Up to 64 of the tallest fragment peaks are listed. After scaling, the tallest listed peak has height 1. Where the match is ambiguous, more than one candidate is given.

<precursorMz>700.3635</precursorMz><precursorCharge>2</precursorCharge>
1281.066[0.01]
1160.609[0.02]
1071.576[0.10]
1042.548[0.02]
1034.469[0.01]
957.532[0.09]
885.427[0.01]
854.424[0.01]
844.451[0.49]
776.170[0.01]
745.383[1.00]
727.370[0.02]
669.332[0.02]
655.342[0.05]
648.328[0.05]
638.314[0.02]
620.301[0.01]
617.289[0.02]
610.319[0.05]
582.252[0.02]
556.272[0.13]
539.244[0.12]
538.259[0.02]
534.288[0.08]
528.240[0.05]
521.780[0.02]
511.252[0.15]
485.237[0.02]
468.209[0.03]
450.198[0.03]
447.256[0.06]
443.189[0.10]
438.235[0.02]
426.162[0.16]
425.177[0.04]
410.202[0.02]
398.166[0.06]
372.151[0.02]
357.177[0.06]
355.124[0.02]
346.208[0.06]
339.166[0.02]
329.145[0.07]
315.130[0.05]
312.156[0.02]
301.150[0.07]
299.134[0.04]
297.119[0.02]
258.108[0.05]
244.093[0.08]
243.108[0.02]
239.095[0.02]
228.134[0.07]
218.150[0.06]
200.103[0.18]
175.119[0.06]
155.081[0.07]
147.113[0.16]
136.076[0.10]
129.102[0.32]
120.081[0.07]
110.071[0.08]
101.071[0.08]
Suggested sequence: AGAQ[+0.9840]NIVPNSTGAAK (near certain, 99%)
Theoretical neutral mass: 1398.7103 Da | Precursor mass error: +1.5 ppm | Matched intensity: 78% | Backbone bonds with an ion: 11 of 14 | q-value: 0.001 | Precursor neutral mass: 1398.712 Da
Matched peaks: 147.113 is y1, 218.150 is y2, 346.208 is y4, 447.256 is y5, 534.288 is y6, 648.328 is y7, 745.383 is y8, 844.451 is y9, 957.532 is y10, 1071.576 is y11, 200.103 is b3, 329.145 is b4, 443.189 is b5, 556.272 is b6, 655.342 is b7, 129.102 is y1-H2O, 727.370 is y8-H2O, 425.177 is b5-H2O, 426.162 is b5-NH3, 538.259 is b6-H2O, 539.244 is b6-NH3, 638.314 is b7-NH3, 101.071 is a2, 301.150 is a4, 228.134 is int. NI, 244.093 is int. Q[+0.9840]N, 258.108 is int. GAQ[+0.9840], 299.134 is int. PNS, 315.130 is int. AQ[+0.9840]N, 357.177 is int. Q[+0.9840]NI, 372.151 is int. GAQ[+0.9840]N, 528.240 is int. PNSTGA

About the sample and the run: Enzymatic digestion was performed using trypsin. The measurements were made on Q Exactive HF.